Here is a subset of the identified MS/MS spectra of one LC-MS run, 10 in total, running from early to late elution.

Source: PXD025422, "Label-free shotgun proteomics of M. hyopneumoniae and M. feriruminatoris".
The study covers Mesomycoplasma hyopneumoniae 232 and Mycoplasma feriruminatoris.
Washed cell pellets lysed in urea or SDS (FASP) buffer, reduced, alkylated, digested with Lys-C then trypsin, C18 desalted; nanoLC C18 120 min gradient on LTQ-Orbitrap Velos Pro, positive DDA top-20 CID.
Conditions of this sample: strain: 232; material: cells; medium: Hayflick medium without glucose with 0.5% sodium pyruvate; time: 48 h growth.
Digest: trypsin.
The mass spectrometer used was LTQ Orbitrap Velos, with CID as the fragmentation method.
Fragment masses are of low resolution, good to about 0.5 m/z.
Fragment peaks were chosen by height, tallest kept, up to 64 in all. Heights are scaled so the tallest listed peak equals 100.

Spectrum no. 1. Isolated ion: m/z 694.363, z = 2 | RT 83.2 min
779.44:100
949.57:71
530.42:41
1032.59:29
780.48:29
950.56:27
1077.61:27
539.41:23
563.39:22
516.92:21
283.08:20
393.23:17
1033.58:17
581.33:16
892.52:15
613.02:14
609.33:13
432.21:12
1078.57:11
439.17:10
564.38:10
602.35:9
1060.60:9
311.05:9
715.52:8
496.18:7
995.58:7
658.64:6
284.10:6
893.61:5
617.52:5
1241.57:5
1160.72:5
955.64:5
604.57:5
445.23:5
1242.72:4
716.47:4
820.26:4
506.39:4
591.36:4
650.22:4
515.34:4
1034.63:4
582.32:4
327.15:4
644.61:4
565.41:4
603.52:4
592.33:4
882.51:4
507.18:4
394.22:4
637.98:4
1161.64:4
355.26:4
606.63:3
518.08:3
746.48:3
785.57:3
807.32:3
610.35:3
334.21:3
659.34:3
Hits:
1) YFQGISEGIFVK - almost certain, 99%
PTMs: none | Calculated mass: 1386.7184 Da | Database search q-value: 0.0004
Peak assignments: a2 = 283.08, b2 = 311.05, y3 = 393.23, y3 iso1 = 394.22, b3 = 439.17, b4 = 496.18, y4 = 506.39, y10-H2O++ = 530.42, y10++ = 539.41, y5 = 563.39, y5 iso1 = 564.38, a5 = 581.33, b5-H2O = 591.36, b5 = 609.33, b5 iso1 = 610.35, y11++ = 613.02, y7 = 779.44, y7 iso1 = 780.48, b7-H2O = 807.32, b8 = 882.51, y8 = 892.52, y8 iso1 = 893.61, y9 = 949.57, y9 iso1 = 950.56, b9 = 995.58, y10-NH3 = 1060.60, y10 = 1077.61, y10 iso1 = 1078.57, b11 = 1241.57, b11 iso1 = 1242.72

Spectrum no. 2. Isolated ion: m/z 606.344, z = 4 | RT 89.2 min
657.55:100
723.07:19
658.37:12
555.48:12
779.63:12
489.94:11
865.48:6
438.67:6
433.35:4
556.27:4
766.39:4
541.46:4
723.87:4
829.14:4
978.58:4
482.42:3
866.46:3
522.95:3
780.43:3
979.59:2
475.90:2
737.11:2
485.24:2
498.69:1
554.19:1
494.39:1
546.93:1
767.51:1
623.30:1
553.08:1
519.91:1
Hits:
1) KNEIAPIVLMPGDPLRAEFIAK - highly likely, 90%
PTMs: none | Calculated mass: 2421.3454 Da | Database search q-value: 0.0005
Peak assignments: b8++ = 433.35, b4 = 485.24, b9++ = 489.94, y9++ = 522.95, b10++ = 555.48, y12++ = 657.55, y13++ = 723.07, b7 = 766.39, b7 iso1 = 767.51, y14++ = 779.63, y15++ = 829.14, b8 = 865.48, b8 iso1 = 866.46, b9 = 978.58, b9 iso1 = 979.59

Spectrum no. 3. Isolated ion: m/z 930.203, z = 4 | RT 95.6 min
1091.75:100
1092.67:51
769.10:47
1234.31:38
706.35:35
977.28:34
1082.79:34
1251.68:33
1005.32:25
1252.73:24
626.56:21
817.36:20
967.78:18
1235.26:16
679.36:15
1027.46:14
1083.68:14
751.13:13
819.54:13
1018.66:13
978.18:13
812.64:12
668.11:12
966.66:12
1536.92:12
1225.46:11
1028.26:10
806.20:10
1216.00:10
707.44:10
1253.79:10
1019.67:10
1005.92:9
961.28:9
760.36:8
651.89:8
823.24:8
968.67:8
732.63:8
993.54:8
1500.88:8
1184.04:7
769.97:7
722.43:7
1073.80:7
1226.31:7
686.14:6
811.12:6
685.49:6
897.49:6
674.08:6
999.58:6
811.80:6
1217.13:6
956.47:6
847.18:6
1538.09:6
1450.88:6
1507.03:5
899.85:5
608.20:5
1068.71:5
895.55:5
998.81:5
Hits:
1) ENAHPDRVVMSNLC[Carbamidomethyl]SEITQPSTPSTFLPDLSFK - highly likely, 90%
PTMs: carbamidomethylation on C14 | Calculated mass: 3716.7814 Da | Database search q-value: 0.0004
Peak assignments: y11++ = 626.56, y6 = 706.35, y6 iso1 = 707.44, b13++ = 732.63, y14++ = 769.10, b14++ = 812.64, y7 = 819.54, y8 = 966.66, b17++ = 977.28, b9 = 1018.66, b9 iso1 = 1019.67, b18++ = 1027.46, b19-H2O++ = 1082.79, b19++ = 1091.75, b22++ = 1234.31, y11 = 1251.68, y11 iso1 = 1252.73, b27++ = 1507.03, y14 = 1536.92, y14 iso1 = 1538.09

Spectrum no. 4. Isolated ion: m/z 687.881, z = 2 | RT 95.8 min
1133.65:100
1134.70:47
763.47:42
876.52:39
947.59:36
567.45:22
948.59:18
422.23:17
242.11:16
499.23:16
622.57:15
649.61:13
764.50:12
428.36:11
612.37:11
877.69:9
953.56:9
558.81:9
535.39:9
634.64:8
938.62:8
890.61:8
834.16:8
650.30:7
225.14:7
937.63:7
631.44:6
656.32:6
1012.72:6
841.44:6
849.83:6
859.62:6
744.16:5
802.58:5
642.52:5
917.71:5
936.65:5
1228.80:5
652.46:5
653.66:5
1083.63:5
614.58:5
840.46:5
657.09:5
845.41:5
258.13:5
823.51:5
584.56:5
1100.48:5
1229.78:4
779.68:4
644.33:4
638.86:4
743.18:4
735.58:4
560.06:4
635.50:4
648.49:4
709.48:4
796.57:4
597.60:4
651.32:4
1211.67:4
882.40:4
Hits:
1) IQWALNNLFQK - almost certain, 99%
PTMs: none | Calculated mass: 1373.7456 Da | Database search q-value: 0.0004
Peak assignments: b2-NH3 = 225.14, b2 = 242.11, y2-NH3 = 258.13, y3 = 422.23, b3 = 428.36, b4 = 499.23, y4 = 535.39, y9++ = 567.45, b5 = 612.37, b6-NH3 = 709.48, y6 = 763.47, y6 iso1 = 764.50, b7-NH3 = 823.51, b7 = 840.46, y7 = 876.52, y7 iso1 = 877.69, y8 = 947.59, y8 iso1 = 948.59, b8 = 953.56, b9-NH3 = 1083.63, b9 = 1100.48, y9 = 1133.65, y9 iso1 = 1134.70, b10-NH3 = 1211.67, b10 = 1228.80, b10 iso1 = 1229.78

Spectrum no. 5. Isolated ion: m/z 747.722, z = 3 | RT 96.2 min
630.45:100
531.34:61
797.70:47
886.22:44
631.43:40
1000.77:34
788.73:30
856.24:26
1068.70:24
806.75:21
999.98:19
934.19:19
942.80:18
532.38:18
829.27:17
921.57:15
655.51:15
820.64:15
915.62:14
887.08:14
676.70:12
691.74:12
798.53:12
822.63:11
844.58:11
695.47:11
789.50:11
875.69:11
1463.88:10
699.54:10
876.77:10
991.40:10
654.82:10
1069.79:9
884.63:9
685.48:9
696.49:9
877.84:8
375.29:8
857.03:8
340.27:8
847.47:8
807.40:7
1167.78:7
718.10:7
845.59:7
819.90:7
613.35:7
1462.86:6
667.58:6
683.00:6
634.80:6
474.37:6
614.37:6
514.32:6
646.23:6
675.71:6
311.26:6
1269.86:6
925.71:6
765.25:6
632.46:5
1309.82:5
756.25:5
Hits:
1) ELDLNQFSHIEATIVGVNNK - almost certain, 99%
PTMs: none | Calculated mass: 2240.1437 Da | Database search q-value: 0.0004
Peak assignments: b3-H2O = 340.27, y3 = 375.29, y4 = 474.37, y5 = 531.34, y5 iso1 = 532.38, y6-NH3 = 613.35, y6 = 630.45, y6 iso1 = 631.43, b11-H2O++ = 654.82, a6 = 685.48, y13++ = 691.74, b6-H2O = 695.47, b12++ = 699.54, y14++ = 765.25, b14-H2O++ = 797.70, b14++ = 806.75, y15++ = 829.27, y8 = 844.58, y8 iso1 = 845.59, b15++ = 856.24, b16-H2O++ = 875.69, b16++ = 884.63, y16++ = 886.22, y9 = 915.62, b17++ = 934.19, y17++ = 942.80, b18++ or y18-H2O++ = 991.40, y18++ = 999.98

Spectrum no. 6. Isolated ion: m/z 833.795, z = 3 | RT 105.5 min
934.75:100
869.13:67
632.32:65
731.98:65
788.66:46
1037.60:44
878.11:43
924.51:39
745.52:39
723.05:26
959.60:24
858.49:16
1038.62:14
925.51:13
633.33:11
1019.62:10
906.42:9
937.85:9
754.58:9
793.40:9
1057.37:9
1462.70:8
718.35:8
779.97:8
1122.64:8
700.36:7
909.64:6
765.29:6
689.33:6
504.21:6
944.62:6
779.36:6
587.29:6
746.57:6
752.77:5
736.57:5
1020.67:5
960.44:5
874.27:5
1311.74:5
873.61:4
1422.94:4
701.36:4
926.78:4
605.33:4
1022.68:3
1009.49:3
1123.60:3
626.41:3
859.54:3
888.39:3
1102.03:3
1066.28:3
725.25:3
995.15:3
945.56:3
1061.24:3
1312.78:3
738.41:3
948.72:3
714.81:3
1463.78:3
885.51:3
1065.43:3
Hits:
1) LLAASGLQGLLPNEYTLLPVSSDK - almost certain, 99%
PTMs: none | Calculated mass: 2498.3632 Da | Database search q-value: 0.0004
Peak assignments: b7 = 626.41, y6 = 632.32, y6 iso1 = 633.33, y13-H2O++ = 723.05, y13++ = 731.98, y7 = 745.52, y7 iso1 = 746.57, b8 = 754.58, y14++ = 788.66, b9-H2O = 793.40, y8 = 858.49, y8 iso1 = 859.54, b17-H2O++ = 869.13, y16++ = 873.61, b17++ = 878.11, b10 = 924.51, b10 iso1 = 925.51, b18++ = 934.75, y17++ = 937.85, y9 = 959.60, y9 iso1 = 960.44, b11-H2O = 1019.62, y19++ = 1022.68, b11 = 1037.60, b11 iso1 = 1038.62, y20-H2O++ or y20-NH3++ = 1057.37, y20++ = 1066.28, y10 = 1122.64, y10 iso1 = 1123.60, y13 = 1462.70, y13 iso1 = 1463.78

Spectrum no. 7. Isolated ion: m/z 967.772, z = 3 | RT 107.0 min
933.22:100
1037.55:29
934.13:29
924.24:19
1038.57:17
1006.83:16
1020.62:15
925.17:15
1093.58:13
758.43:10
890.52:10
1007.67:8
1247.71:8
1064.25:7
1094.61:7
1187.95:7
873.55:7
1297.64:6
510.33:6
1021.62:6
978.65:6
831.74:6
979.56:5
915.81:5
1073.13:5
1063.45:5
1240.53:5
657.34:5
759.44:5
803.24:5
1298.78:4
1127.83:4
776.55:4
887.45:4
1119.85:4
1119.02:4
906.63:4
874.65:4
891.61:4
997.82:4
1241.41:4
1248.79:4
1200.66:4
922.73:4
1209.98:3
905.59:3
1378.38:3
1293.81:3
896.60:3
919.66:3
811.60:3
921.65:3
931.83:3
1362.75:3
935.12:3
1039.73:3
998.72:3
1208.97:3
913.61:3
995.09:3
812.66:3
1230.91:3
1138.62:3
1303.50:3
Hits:
1) IWGQYQNFPLDQNGFDGYTFSFEK - highly likely, 90%
PTMs: none | Calculated mass: 2900.3082 Da | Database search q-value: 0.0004
Peak assignments: y4 = 510.33, y5 = 657.34, y6 = 758.43, b6 = 776.55, b7 = 890.52, b7 iso1 = 891.61, y7 = 921.65, y16-H2O++ = 924.24, y16++ = 933.22, y8 = 978.65, y17++ = 1006.83, b8-NH3 = 1020.62, b8-NH3 iso1 = 1021.62, b8 = 1037.55, b8 iso1 = 1038.57, y9 = 1093.58, y9 iso1 = 1094.61, y10 = 1240.53, y10 iso1 = 1241.41, b10 = 1247.71, b10 iso1 = 1248.79, y11 = 1297.64, y11 iso1 = 1298.78, b11 = 1362.75

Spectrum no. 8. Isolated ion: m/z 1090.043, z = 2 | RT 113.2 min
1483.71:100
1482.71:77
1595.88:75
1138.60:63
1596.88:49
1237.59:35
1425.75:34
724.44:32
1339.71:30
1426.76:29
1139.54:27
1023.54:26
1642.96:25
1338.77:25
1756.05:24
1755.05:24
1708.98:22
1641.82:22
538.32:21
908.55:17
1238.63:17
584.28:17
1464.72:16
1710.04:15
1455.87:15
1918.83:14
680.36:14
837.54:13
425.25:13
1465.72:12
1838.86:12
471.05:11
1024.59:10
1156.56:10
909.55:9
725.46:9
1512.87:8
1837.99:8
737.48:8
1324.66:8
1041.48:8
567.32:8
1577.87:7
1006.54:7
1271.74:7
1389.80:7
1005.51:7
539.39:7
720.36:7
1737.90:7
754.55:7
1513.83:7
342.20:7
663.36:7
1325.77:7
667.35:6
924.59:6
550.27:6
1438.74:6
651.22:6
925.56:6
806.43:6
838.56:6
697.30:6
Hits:
1) NNLEIIGSTVDDALGEIYDK - almost certain, 99%
PTMs: none | Calculated mass: 2178.0692 Da | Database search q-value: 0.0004
Peak assignments: b3 = 342.20, y3 = 425.25, y4 = 538.32, y4 iso1 = 539.39, b5-NH3 = 567.32, b5 = 584.28, y5 = 667.35, b6-NH3 = 680.36, y6 = 724.44, y6 iso1 = 725.46, b7-NH3 = 737.48, b7 = 754.55, y7 = 837.54, y7 iso1 = 838.56, y8 = 908.55, y8 iso1 = 909.55, b9-H2O = 924.59, y9-H2O = 1005.51, y9-NH3 = 1006.54, y9 = 1023.54, y10 = 1138.60, y10 iso1 = 1139.54, b11 = 1156.56, y11 = 1237.59, y11 iso1 = 1238.63, b12 = 1271.74, b13-H2O = 1324.66, y12 = 1338.77, y13 = 1425.75, y13 iso1 = 1426.76, b14-NH3 = 1438.74, b14 = 1455.87, y14-H2O = 1464.72, y14 = 1482.71, b15 = 1512.87, b15 iso1 = 1513.83, y15-H2O = 1577.87, y15 = 1595.88, y15 iso1 = 1596.88, b16 = 1641.82, b16 iso1 = 1642.96, y16 = 1708.98, y16 iso1 = 1710.04, b17-NH3 = 1737.90, b17 = 1755.05, b17 iso1 = 1756.05, y17 = 1837.99

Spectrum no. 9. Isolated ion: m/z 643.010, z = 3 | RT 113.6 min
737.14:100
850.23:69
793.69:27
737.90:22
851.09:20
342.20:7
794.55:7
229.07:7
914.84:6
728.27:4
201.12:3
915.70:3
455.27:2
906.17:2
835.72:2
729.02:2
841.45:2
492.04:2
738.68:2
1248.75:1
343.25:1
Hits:
1) VEIIPQLGSWMEIFHK - highly likely, 90%
PTMs: none | Calculated mass: 1926.0073 Da | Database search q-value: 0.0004
Peak assignments: a2 = 201.12, b2 = 229.07, b3 = 342.20, b4 = 455.27, y12++ = 737.14, y13++ = 793.69, y14++ = 850.23, y15-NH3++ = 906.17, y15++ = 914.84

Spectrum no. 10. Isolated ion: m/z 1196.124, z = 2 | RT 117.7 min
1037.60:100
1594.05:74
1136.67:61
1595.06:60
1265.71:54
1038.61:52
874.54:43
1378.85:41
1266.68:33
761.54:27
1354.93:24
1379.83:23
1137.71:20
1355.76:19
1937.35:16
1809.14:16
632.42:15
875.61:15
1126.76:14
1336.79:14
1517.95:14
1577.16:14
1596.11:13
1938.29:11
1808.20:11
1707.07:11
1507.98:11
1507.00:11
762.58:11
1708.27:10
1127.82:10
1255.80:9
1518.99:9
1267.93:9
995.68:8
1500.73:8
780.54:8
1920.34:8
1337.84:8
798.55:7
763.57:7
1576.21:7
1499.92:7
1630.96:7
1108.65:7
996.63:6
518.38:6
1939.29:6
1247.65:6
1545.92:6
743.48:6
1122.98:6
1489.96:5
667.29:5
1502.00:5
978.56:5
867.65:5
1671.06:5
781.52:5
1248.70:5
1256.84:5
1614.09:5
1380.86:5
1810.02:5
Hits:
1) IQNVETISQLEVYLENLTER - almost certain, 99%
PTMs: none | Calculated mass: 2390.2329 Da | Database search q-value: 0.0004
Peak assignments: y4 = 518.38, y5 = 632.42, b6-H2O = 667.29, y6-H2O = 743.48, y6 = 761.54, y6 iso1 = 762.58, b7-H2O = 780.54, b7 = 798.55, b8-H2O = 867.65, y7 = 874.54, y7 iso1 = 875.61, b9-H2O = 995.68, y8 = 1037.60, y8 iso1 = 1038.61, b10-H2O = 1108.65, b10 = 1126.76, b10 iso1 = 1127.82, y9 = 1136.67, y9 iso1 = 1137.71, y10-H2O = 1247.65, b11 = 1255.80, b11 iso1 = 1256.84, y10 = 1265.71, y10 iso1 = 1266.68, b12-H2O = 1336.79, b12 = 1354.93, b12 iso1 = 1355.76, y11 = 1378.85, y11 iso1 = 1379.83, b13-H2O = 1499.92, y12 = 1507.00, y12 iso1 = 1507.98, b13 = 1517.95, b13 iso1 = 1518.99, y13 = 1594.05, y13 iso1 = 1595.06, b14-NH3 = 1614.09, b14 = 1630.96, y14 = 1707.07, y14 iso1 = 1708.27, y15 = 1808.20, y15 iso1 = 1809.14, y16 = 1937.35, y16 iso1 = 1938.29